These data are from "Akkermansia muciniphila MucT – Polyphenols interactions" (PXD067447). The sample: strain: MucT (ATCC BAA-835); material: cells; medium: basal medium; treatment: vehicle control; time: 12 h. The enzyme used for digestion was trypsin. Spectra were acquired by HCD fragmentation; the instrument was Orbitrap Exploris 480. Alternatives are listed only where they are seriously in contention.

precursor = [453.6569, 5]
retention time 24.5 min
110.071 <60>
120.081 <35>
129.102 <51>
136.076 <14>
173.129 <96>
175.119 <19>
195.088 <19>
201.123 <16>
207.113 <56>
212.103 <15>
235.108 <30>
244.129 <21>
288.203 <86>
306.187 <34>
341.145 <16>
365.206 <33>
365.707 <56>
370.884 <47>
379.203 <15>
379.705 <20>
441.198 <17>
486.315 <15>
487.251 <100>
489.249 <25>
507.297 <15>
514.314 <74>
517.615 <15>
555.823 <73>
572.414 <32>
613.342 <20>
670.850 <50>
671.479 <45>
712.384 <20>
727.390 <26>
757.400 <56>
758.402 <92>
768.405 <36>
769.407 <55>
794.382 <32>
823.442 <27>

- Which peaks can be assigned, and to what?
  175.119 (y1+ +R), 288.203 (y2+ +I), 507.297 (y8++), 555.823 (y9++ +P), 370.884 (y9+++), 613.342 (y10++ +D), 670.850 (y11++ +D), 727.390 (y12++ +L), 517.615 (y13+++ +P), 201.123 (b2+ +TV), 173.129 (a2+), 441.198 (int(PLDD)), 514.314 (int(FRPL)), 120.081 (imm. F)

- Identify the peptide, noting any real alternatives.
  - TVFRPLPLDDPTQRKPDIR, probability 99%